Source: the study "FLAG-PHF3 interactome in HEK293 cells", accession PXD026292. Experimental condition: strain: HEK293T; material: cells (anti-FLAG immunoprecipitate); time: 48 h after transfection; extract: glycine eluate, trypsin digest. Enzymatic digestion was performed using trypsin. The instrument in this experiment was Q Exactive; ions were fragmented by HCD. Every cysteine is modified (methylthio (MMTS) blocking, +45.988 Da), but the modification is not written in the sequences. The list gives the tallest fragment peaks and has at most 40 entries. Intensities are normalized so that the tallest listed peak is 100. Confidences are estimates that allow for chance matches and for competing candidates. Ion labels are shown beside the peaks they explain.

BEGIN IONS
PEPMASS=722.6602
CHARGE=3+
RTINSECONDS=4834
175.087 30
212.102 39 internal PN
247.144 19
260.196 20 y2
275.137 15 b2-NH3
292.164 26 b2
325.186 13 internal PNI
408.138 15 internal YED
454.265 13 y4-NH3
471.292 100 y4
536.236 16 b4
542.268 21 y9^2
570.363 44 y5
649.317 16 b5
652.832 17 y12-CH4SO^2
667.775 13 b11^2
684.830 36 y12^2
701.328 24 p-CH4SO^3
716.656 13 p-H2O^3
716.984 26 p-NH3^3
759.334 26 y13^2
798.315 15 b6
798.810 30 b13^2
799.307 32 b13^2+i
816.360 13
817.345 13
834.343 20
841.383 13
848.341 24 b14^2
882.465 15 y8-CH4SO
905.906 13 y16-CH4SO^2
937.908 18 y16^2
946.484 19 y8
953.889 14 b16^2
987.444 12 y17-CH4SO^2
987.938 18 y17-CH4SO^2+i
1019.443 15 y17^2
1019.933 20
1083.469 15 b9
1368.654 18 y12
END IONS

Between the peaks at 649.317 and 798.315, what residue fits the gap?
Gap of 148.998 observed, consistent with residue mass 148.997 for cysteine (C) with methylthio (MMTS) blocking.

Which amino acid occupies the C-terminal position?
Lysine, i.e. K.

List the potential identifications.
KYEDICPSTHNM(ox)DVPNIK
Est. probability: 0.99
Alternatives: none found

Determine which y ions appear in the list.
y2, y4, y5, y8, y9, y12, y13, y16 and y17.